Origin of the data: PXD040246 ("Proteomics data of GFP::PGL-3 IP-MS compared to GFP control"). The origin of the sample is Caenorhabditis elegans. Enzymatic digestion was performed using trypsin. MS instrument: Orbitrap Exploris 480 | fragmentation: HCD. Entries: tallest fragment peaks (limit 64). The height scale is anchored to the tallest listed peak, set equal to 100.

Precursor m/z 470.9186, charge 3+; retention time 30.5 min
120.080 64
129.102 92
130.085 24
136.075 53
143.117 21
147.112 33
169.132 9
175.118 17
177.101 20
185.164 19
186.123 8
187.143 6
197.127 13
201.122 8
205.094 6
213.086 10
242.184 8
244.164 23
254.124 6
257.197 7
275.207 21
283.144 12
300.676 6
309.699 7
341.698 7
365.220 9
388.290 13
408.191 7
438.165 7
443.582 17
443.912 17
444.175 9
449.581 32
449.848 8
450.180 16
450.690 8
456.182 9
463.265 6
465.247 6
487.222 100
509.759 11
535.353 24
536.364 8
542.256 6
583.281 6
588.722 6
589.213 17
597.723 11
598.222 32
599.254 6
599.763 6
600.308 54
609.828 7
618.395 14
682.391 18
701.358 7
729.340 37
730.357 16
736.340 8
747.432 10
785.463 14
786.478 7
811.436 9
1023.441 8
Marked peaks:
120.080	imm F
129.102	y1-H2O
130.085	y1-NH3
147.112	y1
254.124	b2-NH3
257.197	y2-H2O
275.207	y2
309.699	y5-CH4SO(2+)
341.698	y5(2+)
388.290	y3
408.191	int M[Oxidation]FL
449.581	prec-CH4SO(3+)
465.247	prec-NH3(3+)
487.222	b4
535.353	y4
583.281	b5-NH3
600.308	b5
618.395	y5-CH4SO
682.391	y5
701.358	a6
729.340	b6
747.432	y6-CH4SO
811.436	y6
1023.441	b8
ID: NRTDLEM[Oxidation]FLKK (prob. 0.99)
Mods: oxidation on M7 | Calculated mass: 1409.7337 Da | Precursor mass error: +0.2 ppm | Matched intensity: 55% | Neutral mass: 1409.734 Da | Stretches of unproven order: N1-D4